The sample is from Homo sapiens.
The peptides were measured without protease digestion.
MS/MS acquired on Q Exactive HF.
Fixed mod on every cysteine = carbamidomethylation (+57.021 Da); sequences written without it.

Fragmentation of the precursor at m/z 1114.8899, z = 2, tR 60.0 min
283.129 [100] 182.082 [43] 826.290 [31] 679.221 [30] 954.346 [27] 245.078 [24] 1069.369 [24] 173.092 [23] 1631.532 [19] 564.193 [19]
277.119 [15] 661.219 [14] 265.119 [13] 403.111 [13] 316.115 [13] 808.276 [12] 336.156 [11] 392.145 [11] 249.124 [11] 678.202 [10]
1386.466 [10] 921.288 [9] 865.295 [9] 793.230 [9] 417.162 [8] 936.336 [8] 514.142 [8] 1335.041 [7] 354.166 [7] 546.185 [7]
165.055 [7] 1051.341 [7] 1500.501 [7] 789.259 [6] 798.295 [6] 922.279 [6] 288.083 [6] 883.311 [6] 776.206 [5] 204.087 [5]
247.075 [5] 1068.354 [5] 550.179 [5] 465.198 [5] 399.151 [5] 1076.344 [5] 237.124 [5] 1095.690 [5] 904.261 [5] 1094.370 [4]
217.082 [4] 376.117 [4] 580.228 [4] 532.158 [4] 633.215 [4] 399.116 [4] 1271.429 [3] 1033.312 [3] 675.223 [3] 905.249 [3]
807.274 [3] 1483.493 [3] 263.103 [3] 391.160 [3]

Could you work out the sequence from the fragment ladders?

Precursor m/z = 1114.8899, charge = 2+, neutral mass = 2227.765 Da.

y series read C-terminus first; origin at water plus a proton (19.018):
y1 182.082: +163.064 = Y
y2 283.129: +101.047 = T
y3 354.166: +71.037 = A
Remaining mass between the last y ion and MH+: 1874.61 = a stretch that the mass alone does not identify

With a proton (1.007) as the starting point, the b ladder from the N-terminus reads:
b2 277.119: +276.112 = tentatively E + F, order unknown
b3 392.145: +115.026 = D
b5 564.193: +172.048 = tentatively D + G, order unknown
b6 679.221: +115.028 = D
b7 826.290: +147.069 = F
b8 883.311: +57.021 = G
b9 954.346: +71.035 = A
b10 1069.369: +115.023 = D
b12 1271.429: +202.060 = tentatively A + M, or D + S, order unknown
b13 1386.466: +115.037 = D
b14 1500.501: +114.035 = N
b15 1631.532: +131.031 = M

Between the cleavages of b 1631.532 and y 354.166, by the precursor mass: 244.08 = tentatively D + E, or M(+15.99) + P, order unknown

What the steps support is [276.112 Da]D[172.048 Da]DFGAD[202.060 Da]DNM[244.08 Da]ATY; they leave the rest open.

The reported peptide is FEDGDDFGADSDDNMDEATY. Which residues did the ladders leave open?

Gap 276.112 -> FE (276.111)
Gap 172.048 -> GD (172.048)
Gap 202.060 -> SD (202.059)
Gap 244.08 -> DE (244.070)
Calculated mass 2227.765 Da; observed 2227.765 Da.

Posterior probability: 99%
Interpreted peaks: int AT at 173.092 | y1 at 182.082 | int ED-28 at 217.082 | int ED at 245.078 | int MD at 247.075 | a2 at 249.124 | int DF at 263.103 | y2-18 at 265.119 | b2 at 277.119 | y2 at 283.129 | int DGD at 288.083 | int DEA at 316.115 | y3-18 at 336.156 | y3 at 354.166 | int MDE at 376.117 | int DFGA at 391.160 | b3 at 392.145 | int DGDD at 403.111 | int DEAT at 417.162 | y4-18 at 465.198 | b5-18 at 546.185 | b5 at 564.193 | y5-18 at 580.228 | b6 at 679.221 | a7 at 798.295 | b7-18 at 808.276 | b7 at 826.290 | b8-18 at 865.295 | b8 at 883.311 | b9-18 at 936.336 | b9 at 954.346 | b10 at 1069.369 | b12 at 1271.429 | b13 at 1386.466 | b14 at 1500.501 | b15 at 1631.532